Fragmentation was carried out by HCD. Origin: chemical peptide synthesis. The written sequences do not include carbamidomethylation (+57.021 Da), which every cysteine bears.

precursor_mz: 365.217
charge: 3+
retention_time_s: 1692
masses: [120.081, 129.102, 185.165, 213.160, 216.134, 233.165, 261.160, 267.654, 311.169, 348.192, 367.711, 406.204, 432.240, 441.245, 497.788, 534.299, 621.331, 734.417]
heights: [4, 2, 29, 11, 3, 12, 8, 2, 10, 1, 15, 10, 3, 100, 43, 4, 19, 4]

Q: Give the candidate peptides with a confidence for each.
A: VLFLSKGSSR (99%)

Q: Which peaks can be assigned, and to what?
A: y8 2+ (441.25) | y9 2+ (497.79) | a2 (185.17) | y6 (621.33) | y7 2+ (367.71) | int. LF-CO (233.17) | b2 (213.16) | y6 2+ (311.17) | y4 (406.20) | int. LF (261.16) | y7 (734.42) | imm(F) (120.08) | y5 (534.30) | y8-H2O 2+ (432.24) | int. SK (216.13) | y5 2+ (267.65) | int. FLS (348.19)

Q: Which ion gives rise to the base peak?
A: It is y8 2+ at m/z 441.245: the last 8 residues (FLSKGSSR), charge 2+.

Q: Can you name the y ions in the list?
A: y4, y5, y6, y7, y8 and y9.

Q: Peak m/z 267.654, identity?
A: The ion y5 2+ accounts for m/z 267.654: the last 5 residues (KGSSR), charge 2+.

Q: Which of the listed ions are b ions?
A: b2.